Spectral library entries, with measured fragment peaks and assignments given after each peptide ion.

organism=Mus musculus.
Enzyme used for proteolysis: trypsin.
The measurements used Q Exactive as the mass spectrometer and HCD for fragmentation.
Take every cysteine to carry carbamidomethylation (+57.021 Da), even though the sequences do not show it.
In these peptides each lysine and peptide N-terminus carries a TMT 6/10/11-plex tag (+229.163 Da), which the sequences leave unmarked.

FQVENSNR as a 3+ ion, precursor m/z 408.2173
101.071 ... 6 Imm-Q
102.055 ... 37 Imm-E
110.071 ... 41
112.087 ... 15 Imm-R-NH3
113.071 ... 7
115.087 ... 9
116.071 ... 8
120.081 ... 18 Imm-F
136.076 ... 19
158.092 ... 15 y1-NH3+
175.119 ... 46 y1+
176.159 ... 6
182.081 ... 7
183.113 ... 9
202.082 ... 7 int NS
224.624 ... 6
230.170 ... 65 intact tag
247.110 ... 10
248.180 ... 33
255.108 ... 7
256.149 ... 20
257.153 ... 43
257.668 ... 17
272.135 ... 9 y2-NH3+
274.159 ... 7
275.163 ... 10
280.176 ... 10
289.161 ... 6 y2+
301.207 ... 8
314.210 ... 6
345.196 ... 6
349.243 ... 16 a1+
358.228 ... 6
364.900 ... 11
372.178 ... 7
376.193 ... 16 y3+
376.214 ... 8
376.275 ... 13
377.238 ... 69 b1+
384.244 ... 6
394.264 ... 62
448.242 ... 15
466.803 ... 7
473.209 ... 17 y4-NH3+
473.329 ... 7
477.302 ... 20 a2+
490.236 ... 51 y4+
497.301 ... 8
500.264 ... 8
505.296 ... 100 b2+
532.846 ... 6
533.346 ... 7
559.343 ... 7
576.370 ... 11 a3+
587.338 ... 6 b3-NH3+
597.317 ... 15
601.267 ... 15 y5-H2O+
602.252 ... 8 y5-NH3+
604.365 ... 17 b3+
619.278 ... 20 y5+
659.915 ... 6
661.146 ... 5
661.561 ... 6
1033.241 ... 6
Assignment confidence: near certain, 99%